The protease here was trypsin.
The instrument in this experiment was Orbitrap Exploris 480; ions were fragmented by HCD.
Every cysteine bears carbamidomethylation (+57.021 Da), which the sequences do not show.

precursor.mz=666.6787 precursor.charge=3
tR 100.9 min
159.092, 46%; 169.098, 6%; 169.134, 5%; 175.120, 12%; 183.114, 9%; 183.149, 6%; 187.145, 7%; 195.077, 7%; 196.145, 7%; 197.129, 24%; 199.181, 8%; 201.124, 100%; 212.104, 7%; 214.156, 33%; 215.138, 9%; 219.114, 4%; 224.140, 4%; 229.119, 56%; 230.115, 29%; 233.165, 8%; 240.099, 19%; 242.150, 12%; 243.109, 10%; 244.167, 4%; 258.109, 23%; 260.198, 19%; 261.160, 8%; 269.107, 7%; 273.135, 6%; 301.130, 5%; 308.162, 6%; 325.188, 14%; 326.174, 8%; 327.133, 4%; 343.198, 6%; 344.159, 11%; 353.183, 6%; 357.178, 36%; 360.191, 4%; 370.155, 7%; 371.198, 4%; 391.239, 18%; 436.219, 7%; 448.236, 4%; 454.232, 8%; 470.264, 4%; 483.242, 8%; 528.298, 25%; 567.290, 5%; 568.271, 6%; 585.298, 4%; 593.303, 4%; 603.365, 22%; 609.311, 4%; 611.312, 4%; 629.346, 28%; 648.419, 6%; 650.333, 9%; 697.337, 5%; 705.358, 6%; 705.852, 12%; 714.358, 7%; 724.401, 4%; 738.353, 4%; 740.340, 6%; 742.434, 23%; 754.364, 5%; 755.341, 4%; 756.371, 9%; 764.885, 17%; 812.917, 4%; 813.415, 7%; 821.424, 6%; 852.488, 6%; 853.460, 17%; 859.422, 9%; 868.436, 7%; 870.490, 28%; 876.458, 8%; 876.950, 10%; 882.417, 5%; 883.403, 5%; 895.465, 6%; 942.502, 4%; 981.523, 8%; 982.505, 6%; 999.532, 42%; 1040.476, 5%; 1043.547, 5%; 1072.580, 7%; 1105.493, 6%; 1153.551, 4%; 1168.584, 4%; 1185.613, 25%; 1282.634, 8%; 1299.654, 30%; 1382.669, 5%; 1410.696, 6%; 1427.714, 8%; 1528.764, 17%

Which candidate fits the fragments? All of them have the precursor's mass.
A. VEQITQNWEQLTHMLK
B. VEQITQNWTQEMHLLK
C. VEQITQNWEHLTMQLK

Answer: A
b and y ions matched: 19 for A, 16 for B and 16 for C.

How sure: confident
Labelled peaks:
| m/z | ion |
|---|---|
| 159.092 | imm. W |
| 187.145 | int. IT-CO |
| 197.129 | int. IT-H2O |
| 201.124 | a2 |
| 212.104 | int. TQ-H2O |
| 214.156 | int. QI-CO |
| 215.138 | int. IT |
| 229.119 | b2 |
| 230.115 | int. TQ |
| 240.099 | int. EQ-H2O |
| 242.150 | int. QI |
| 243.109 | int. QN |
| 258.109 | int. EQ |
| 260.198 | y2 |
| 269.107 | int. HM |
| 273.135 | int. NW-CO |
| 301.130 | int. NW |
| 325.188 | int. QIT-H2O |
| 343.198 | int. QIT |
| 344.159 | int. TQN |
| 357.178 | b3 |
| 370.155 | int. THM |
| 391.239 | y3 |
| 470.264 | b4 |
| 483.242 | int. LTHM |
| 528.298 | y4 |
| 629.346 | y5 |
| 650.333 | y10^2 |
| 705.358 | y11-H2O^2 |
| 705.852 | y11-NH3^2 |
| 714.358 | y11^2 |
| 742.434 | y6 |
| 756.371 | y12-NH3^2 |
| 764.885 | y12^2 |
| 812.917 | y13-NH3^2 |
| 813.415 | b7 |
| 821.424 | y13^2 |
| 853.460 | y7-NH3 |
| 870.490 | y7 |
| 876.458 | y14-H2O^2 |
| 876.950 | y14-NH3^2 |
| 981.523 | y8-H2O |
| 982.505 | y8-NH3 |
| 999.532 | y8 |
| 1168.584 | y9-NH3 |
| 1185.613 | y9 |
| 1282.634 | y10-NH3 |
| 1299.654 | y10 |
| 1410.696 | y11-NH3 |
| 1427.714 | y11 |
| 1528.764 | y12 |